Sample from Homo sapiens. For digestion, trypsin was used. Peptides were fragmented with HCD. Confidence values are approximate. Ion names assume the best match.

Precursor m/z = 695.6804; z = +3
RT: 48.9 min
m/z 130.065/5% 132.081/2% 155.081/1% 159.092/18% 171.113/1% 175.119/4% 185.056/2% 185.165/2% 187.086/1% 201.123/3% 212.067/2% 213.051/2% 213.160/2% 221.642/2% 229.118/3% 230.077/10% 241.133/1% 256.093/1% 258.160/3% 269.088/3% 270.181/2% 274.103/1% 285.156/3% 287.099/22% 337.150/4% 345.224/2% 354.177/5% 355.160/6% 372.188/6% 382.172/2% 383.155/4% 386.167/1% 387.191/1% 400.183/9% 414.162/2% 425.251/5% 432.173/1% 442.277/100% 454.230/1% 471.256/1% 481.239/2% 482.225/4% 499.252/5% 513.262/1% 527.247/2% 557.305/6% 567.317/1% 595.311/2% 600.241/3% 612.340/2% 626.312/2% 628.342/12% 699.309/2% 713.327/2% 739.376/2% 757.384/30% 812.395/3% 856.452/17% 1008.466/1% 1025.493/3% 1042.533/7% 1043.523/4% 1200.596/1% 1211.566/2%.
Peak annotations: {"y4": 442.277, "y7": 757.384, "b3": 287.099, "immonium W": 159.092, "y8": 856.452, "y6": 628.342, "b2": 230.077, "b4": 400.183, "y9": 1042.533, "y5": 557.305, "a4": 372.188, "y4-NH3": 425.251, "b5": 499.252, "b5-NH3": 482.225, "y1": 175.119, "b4-NH3": 383.155, "b11-H2O": 1025.493, "b3-H2O": 269.088, "int. NGI": 285.156, "int. VE-CO": 201.123, "int. VE": 229.118, "y4^2": 221.642, "b4-H2O": 382.172, "int. IV-CO": 185.165, "y7-H2O": 739.376, "y3": 345.224, "b6": 612.340, "int. IV": 213.160, "b2-NH3": 213.051, "b6-NH3": 595.311, "b5-H2O": 481.239, "int. GIV": 270.181, "b12-H2O": 1211.566, "b2-H2O": 212.067, "int. GTN[+0.9840]-H2O": 256.093, "y11": 1200.596, "int. PG": 155.081, "int. GTN[+0.9840]": 274.103, "int. GI": 171.113, "a5": 471.256}
Candidates, best first:
- DNGIVLGTN[+0.9840]GTWVEADPGLR (99%)
Molecular formula: C90H141N25O32; Theoretical neutral mass: 2084.0174 Da; Precursor error: +0.9 ppm; From protein: Carbohydrate sulfotransferase 6 (CHST6, Q9GZX3); Protein positions: 221-240; Organism: Homo sapiens; Observed mass: 2084.019 Da; Order not shown by the fragments: D1-N2, G7-N9, G10-T11, G18-L19